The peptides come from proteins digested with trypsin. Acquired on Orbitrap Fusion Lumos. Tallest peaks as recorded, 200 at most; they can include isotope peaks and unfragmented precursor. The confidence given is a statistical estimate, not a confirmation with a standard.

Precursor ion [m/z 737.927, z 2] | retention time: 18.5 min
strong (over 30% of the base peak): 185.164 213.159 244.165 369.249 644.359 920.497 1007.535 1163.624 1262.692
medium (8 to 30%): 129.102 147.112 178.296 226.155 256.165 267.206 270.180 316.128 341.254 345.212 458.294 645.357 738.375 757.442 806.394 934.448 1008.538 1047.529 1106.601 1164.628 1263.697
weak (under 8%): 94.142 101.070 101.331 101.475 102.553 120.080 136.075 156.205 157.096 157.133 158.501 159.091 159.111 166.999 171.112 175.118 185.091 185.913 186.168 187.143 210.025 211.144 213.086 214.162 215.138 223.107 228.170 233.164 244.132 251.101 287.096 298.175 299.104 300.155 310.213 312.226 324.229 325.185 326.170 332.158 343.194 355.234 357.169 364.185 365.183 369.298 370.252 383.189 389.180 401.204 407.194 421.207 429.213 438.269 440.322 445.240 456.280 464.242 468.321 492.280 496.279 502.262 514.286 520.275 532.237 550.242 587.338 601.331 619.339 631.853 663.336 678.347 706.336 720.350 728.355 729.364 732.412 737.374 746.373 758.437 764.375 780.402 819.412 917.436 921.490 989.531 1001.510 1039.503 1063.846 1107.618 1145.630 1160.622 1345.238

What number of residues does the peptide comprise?
Length: 14 residues.

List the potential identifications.
1) VLVGVSYLGELTPK (near certain)

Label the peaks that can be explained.
129.102 = y1-18 | 136.075 = Imm-Y | 147.112 = y1 | 157.096 = internal-VG | 171.112 = internal-LG | 185.164 = a2 | 186.168 = a2 iso1 | 187.143 = internal-LT-28 | 213.159 = b2 | 214.162 = b2 iso1 | 215.138 = internal-LT | 223.107 = internal-SY-28 | 226.155 = y2-18 | 244.165 = y2 | 251.101 = internal-SY | 256.165 = internal-VGV | 270.180 = internal-LVG | 300.155 = internal-LGE | 312.226 = b3 | 341.254 = a4 | 343.194 = internal-VGVS | 345.212 = y3 | 364.185 = internal-SYL | 369.249 = b4 | 370.252 = b4 iso1 | 401.204 = internal-GELT | 407.194 = internal-GVSY | 421.207 = internal-SYLG | 440.322 = a5 | 458.294 = y4 | 468.321 = b5 | 587.338 = y5 | 631.853 = y12^2 | 644.359 = y6 | 645.357 = y6 iso1 | 757.442 = y7 | 920.497 = y8 | 989.531 = y9-18 | 1007.535 = y9 | 1008.538 = y9 iso1 | 1106.601 = y10 | 1163.624 = y11 | 1164.628 = y11 iso1 | 1262.692 = y12 | 1263.697 = y12 iso1

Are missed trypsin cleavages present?
Count: 0.

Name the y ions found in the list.
y1, y2, y3, y4, y5, y6, y7, y8, y9, y10, y11 and y12.

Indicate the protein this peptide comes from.
Aspartokinase (H0S71_01715, A0A7J9NP46), residues 107 to 120 (not unique: other genes encoding it, 8).